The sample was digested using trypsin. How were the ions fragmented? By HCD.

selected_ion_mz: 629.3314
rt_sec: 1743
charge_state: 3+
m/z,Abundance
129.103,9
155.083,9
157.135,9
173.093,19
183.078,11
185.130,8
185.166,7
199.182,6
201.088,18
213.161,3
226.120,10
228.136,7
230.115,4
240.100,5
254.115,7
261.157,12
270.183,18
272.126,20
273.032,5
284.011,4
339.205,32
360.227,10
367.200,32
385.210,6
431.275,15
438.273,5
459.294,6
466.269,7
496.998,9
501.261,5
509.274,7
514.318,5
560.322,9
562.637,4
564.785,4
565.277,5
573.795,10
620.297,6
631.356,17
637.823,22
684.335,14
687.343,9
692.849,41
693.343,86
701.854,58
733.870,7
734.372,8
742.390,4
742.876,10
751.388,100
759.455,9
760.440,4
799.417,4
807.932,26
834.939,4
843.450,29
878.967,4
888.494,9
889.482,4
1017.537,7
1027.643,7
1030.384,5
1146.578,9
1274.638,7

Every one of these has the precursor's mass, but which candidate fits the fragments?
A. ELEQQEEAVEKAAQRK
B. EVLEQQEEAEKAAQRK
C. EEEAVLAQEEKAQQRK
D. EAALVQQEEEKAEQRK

(D)
Counting the matched b and y ions gives 2 for A, 2 for B, 2 for C and 19 for D.

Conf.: 99%
Annotated peaks: y(12)^2 = 751.388 | y(11)-NH3^2 = 693.343 | y(11)^2 = 701.854 | y(11)-H2O^2 = 692.849 | b(4)-H2O = 367.200 | y(14)^2 = 843.450 | y(13)^2 = 807.932 | y(10)^2 = 637.823 | b(3) = 272.126 | a(2) = 173.093 | b(2) = 201.088 | y(5) = 631.356 | y(3) = 431.275 | b(2)-H2O = 183.078 | y(9)^2 = 573.795 | y(12)-NH3^2 = 742.876 | y(6) = 759.455 | y(1)-H2O = 129.103 | int AL-CO = 157.135 | y(9) = 1146.578 | y(4) = 560.322 | y(7) = 888.494 | int AL = 185.130 | b(3)-H2O = 254.115 | int LV-CO = 185.166 | int VQ = 228.136 | y(8)^2 = 509.274 | y(8) = 1017.537 | y(10) = 1274.638 | b(5)-H2O = 466.269 | b(4) = 385.210 | y(9)-NH3^2 = 565.277 | y(13)-NH3^2 = 799.417 | y(14)^3 = 562.637 | y(9)-H2O^2 = 564.785 | y(12)-H2O^2 = 742.390 | y(15)^2 = 878.967 | y(14)-NH3^2 = 834.939 | int LV = 213.161